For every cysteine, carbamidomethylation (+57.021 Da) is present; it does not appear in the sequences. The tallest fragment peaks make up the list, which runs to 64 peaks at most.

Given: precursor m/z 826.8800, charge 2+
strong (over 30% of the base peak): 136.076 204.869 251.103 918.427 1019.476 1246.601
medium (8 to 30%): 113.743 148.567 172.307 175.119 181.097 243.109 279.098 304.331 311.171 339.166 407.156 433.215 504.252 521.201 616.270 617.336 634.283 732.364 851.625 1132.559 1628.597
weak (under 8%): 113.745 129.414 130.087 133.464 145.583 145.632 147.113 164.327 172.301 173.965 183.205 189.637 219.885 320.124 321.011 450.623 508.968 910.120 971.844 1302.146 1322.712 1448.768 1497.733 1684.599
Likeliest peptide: DYQNLTGEDLAGGGSR
Probability: 99%
Next best: none
Modifications: none; Molecular formula: C67H105N21O28; Precursor error: +1.0 ppm; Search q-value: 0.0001; Stretches of unproven order: D1-Y2, G7-E8, G12-S15
Matched peaks:
  136.08 imm(Y)
  175.12 y1
  243.11 internal QN
  251.10 a2
  279.10 b2
  407.16 b3
  433.22 y5
  504.25 y6
  521.20 b4
  616.27 b5-H2O
  617.34 y7
  634.28 b5
  732.36 y8
  918.43 y10
  1019.48 y11
  1132.56 y12
  1246.60 y13

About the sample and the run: Digestion was done with trypsin. Mass spectrometer used: Q Exactive.